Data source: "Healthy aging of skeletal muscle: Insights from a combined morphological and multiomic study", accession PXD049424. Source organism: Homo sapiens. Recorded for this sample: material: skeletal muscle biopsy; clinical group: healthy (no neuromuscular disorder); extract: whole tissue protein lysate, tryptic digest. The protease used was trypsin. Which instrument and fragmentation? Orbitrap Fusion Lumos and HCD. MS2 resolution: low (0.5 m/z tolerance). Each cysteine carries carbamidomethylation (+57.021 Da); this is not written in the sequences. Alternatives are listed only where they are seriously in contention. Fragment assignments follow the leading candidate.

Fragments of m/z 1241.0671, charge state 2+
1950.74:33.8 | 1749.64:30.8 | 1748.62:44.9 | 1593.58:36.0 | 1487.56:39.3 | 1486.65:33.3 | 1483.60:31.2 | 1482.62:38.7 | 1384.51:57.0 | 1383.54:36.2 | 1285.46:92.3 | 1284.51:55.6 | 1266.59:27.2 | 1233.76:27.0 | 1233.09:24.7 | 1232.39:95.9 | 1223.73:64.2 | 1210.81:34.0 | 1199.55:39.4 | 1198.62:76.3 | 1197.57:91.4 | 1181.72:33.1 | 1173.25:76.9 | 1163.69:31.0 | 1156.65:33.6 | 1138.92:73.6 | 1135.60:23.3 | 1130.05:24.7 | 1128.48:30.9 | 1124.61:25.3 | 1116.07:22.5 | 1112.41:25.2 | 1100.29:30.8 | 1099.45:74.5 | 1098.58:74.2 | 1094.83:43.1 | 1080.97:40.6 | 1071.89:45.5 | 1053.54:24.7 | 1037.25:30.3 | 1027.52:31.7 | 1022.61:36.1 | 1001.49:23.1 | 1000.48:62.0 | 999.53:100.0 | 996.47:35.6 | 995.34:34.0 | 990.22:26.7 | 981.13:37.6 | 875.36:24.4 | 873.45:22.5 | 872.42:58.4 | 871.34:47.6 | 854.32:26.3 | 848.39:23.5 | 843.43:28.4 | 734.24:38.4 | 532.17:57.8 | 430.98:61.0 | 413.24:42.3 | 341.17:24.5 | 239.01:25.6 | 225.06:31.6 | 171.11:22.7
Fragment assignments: 430.98 = y4 | 532.17 = y5 | 848.39 = y8 | 995.34 = y9 | 1284.51 = y12 | 1383.54 = y13 | 1482.62 = y14 | 1099.45 = y20++ | 171.11 = b2 | 341.17 = b4 | 871.34 = b8 | 999.53 = b9 | 1098.58 = b10 | 1486.65 = b14 | 1181.72 = b22++ | 854.32 = b8-NH3 | 1266.59 = b12-H2O | 843.43 = a8 | 734.24 = y7 or b7 | 1197.57 = y11 or b11 | 1232.39 = parent-H2O++ | 1000.48 = b9 isotope | 1483.60 = y14 isotope
Suggested sequence: GILGYTEHQVVSSDFNSDTHSST (99%)
Modifications: none | Elemental formula: C105H157N29O41 | Cleavages seen: 12 of 22 | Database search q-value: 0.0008 | From protein: Glyceraldehyde-3-phosphate dehydrogenase (GAPDH, P04406) | Protein positions: 272-294 | Taxon: Homo sapiens | Specificity: one end was not made by the enzyme